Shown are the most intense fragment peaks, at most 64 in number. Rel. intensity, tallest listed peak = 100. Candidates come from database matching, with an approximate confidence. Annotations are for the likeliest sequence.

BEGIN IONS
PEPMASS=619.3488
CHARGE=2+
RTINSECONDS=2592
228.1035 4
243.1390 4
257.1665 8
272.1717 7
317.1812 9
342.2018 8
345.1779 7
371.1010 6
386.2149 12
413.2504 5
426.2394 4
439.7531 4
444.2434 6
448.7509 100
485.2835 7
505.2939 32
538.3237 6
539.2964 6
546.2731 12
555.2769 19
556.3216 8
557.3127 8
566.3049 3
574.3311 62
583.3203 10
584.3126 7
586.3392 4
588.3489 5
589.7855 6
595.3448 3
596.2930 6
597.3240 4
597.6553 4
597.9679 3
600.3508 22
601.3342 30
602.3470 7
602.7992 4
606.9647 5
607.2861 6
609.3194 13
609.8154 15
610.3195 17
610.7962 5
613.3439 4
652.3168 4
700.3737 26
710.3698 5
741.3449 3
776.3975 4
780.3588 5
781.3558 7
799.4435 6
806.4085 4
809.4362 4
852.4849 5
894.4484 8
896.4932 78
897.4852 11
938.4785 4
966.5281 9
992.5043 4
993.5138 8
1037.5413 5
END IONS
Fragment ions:
mz,ion
272.1717,y2
342.2018,b3
386.2149,y3
448.7509,y8(2+)
485.2835,y4
505.2939,y9(2+)
538.3237,b5
613.3439,y5
700.3737,y6
799.4435,y7
852.4849,b8
896.4932,y8
966.5281,b9
Assignment: LN[Deamidated]IPVSQVNPR (very high)
Modifications: deamidation on N2 | Elemental formula: C54H92N16O17 | Theoretical neutral mass: 1236.6826 Da | Precursor mass error: +0.3 ppm | Backbone bonds with an ion: 8 of 10

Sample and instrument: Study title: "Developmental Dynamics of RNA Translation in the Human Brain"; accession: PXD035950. Sampled organism(s): Homo sapiens. Proteins were cut into peptides with trypsin. Spectra were recorded on LTQ Orbitrap Velos using CID fragmentation.